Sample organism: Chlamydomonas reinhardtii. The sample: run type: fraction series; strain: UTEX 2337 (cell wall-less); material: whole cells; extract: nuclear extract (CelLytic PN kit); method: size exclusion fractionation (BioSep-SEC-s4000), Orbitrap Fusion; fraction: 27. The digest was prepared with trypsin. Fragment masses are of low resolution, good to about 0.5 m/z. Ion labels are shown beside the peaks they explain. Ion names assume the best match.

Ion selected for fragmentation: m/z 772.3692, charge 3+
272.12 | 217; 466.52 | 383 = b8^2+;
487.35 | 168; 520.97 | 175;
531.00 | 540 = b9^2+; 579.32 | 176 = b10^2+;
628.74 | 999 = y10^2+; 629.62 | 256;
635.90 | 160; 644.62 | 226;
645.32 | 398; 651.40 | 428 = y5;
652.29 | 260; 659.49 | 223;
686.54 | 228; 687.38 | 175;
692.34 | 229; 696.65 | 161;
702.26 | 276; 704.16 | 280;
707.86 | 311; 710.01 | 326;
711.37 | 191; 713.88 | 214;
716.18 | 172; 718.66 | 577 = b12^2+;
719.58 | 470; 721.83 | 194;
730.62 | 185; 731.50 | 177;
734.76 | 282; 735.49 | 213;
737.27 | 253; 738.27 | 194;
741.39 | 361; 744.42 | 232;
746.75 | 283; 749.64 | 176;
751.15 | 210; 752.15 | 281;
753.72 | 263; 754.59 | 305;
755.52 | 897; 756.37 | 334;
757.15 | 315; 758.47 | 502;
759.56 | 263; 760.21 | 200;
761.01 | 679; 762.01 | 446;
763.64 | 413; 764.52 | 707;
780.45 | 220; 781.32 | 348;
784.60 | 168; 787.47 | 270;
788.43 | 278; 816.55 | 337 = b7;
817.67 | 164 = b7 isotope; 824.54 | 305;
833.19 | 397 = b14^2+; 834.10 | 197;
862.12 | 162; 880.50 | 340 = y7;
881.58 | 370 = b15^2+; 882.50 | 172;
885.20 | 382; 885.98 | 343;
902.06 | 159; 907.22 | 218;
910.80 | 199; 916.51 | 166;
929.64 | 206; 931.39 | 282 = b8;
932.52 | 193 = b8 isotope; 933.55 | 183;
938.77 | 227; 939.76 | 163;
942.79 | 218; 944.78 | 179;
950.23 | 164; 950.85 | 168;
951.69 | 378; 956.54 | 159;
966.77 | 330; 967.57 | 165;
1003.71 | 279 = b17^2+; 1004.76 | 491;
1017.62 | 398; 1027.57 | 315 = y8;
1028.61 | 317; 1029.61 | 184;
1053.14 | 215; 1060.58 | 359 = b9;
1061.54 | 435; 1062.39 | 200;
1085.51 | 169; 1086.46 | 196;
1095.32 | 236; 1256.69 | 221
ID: KHGHNEIDEPMFTQPLMYK
ID confidence: confident
Close rivals: none close
Modifications: none | Elemental formula: C103H155N27O30S2 | Calculated mass: 2314.0875 Da | Precursor mass error: -0.7 ppm | Intensity explained: 21% | Order not shown by the fragments: K1-I7, T13-Q14, L16-M17, Y18-K19